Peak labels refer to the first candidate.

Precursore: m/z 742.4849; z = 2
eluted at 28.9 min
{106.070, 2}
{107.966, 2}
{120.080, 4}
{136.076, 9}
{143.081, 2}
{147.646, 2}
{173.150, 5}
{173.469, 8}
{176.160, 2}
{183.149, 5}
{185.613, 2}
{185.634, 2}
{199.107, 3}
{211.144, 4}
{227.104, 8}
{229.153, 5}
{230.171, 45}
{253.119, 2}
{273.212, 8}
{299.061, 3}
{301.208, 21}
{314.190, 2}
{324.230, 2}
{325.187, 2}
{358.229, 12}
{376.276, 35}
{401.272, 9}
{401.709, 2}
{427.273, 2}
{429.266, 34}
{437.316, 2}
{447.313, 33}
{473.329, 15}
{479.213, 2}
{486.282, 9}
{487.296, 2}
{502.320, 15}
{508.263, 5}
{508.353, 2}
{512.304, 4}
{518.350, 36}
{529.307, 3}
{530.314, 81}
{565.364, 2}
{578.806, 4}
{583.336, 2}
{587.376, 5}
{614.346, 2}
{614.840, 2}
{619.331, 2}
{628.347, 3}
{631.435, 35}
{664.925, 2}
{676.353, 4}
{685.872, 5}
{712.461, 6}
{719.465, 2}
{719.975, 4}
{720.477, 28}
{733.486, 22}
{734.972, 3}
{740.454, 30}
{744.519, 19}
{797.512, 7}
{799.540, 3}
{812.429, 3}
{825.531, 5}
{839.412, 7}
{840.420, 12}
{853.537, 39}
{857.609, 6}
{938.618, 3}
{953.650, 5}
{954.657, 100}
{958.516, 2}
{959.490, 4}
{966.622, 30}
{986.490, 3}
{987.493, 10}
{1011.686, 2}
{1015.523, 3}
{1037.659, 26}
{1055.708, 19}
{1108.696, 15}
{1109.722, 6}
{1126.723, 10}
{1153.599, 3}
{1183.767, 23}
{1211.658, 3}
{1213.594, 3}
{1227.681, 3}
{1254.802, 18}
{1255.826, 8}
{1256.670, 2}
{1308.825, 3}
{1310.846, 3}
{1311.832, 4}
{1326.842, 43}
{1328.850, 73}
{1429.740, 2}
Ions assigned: {"y1 +K[TMT6plex]": 376.276, "y2 +A": 447.313, "y3 +A": 518.350, "y4 +L": 631.435, "y5 +L": 744.519, "y6 +L": 857.609, "y7 +P": 954.657, "y8 +T": 1055.708, "y10 +GA": 1183.767, "b1 +[TMT6plex]-A": 301.208, "b2 +G": 358.229, "b3 +A": 429.266, "b4 +T": 530.314, "b6 +PL": 740.454, "b7 +L": 853.537, "b8 +L": 966.622, "b9 +A": 1037.659, "b10 +A": 1108.696, "y9-NH3": 1109.722, "b4-H2O": 512.304, "a1": 273.212, "a3": 401.272, "a4": 502.320, "a6": 712.461, "p-H2O(2+)": 733.486, "internal-AA": 143.081, "internal-PL-CO": 183.149, "internal-TP": 199.107, "internal-PL": 211.144, "internal-PLL": 324.230, "internal-PLLL": 437.316, "internal-PLLLA": 508.353, "intact tag": 230.171}
Shortlist:
1. [TMT6plex]-AGATPLLLAAK[TMT6plex] [99%]
Chemical formula: C63[13C]8H124N14[15N]2O17
Calculated monoisotopic mass: 1482.9539 Da
Intensity explained: 64%
Bond coverage: 10 of 10
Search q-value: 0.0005
Precursor neutral mass: 1482.955 Da

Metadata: Taxon: Chlamydomonas reinhardtii. Sample details: material: extracellular vesicles from culture medium. Enzymatic digestion was performed using trypsin. Acquisition details: instrument Orbitrap Fusion, fragmentation HCD.